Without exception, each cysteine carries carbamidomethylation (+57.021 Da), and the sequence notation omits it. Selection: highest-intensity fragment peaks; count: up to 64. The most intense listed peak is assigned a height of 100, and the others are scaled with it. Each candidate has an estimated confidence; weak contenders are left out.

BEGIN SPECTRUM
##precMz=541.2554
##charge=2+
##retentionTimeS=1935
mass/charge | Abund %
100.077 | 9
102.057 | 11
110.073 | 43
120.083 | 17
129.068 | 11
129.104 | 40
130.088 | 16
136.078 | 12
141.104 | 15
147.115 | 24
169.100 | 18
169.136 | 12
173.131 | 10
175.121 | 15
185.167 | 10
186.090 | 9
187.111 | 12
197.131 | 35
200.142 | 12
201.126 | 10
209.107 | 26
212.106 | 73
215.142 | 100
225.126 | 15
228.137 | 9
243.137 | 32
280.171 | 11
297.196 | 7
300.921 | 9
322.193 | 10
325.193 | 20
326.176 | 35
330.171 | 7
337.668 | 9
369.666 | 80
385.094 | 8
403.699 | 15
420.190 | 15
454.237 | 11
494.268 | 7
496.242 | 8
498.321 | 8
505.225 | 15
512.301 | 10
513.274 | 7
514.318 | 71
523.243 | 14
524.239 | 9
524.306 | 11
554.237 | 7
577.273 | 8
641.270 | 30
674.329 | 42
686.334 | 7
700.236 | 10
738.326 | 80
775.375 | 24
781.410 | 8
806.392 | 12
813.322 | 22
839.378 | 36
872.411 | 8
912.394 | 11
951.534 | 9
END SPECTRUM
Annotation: 102.06 a1, 129.10 y1-H2O, 130.09 y1-NH3, 147.12 y1, 215.14 a2, 225.13 b2-H2O, 243.14 b2, 326.18 b3-H2O, 337.67 y6-CH4SO^2, 369.67 y6^2, 420.19 y7^2, 554.24 y4, 577.27 y5-CH4SO, 641.27 y5, 674.33 y6-CH4SO, 738.33 y6, 775.38 y7-CH4SO, 839.38 y7
Shortlist: {"EITPSMM[Oxidation]EK": "possible", "EITPSM[Oxidation]MEK": "possible"}
Measured neutral mass: 1080.496 Da

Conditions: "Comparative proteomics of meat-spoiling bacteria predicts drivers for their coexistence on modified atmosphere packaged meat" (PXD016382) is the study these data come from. Sample conditions: material: bacterial cells; medium: meat simulation medium; time: exponential growth phase. The digestion used trypsin. Recorded with HCD fragmentation (instrument: Q Exactive HF-X).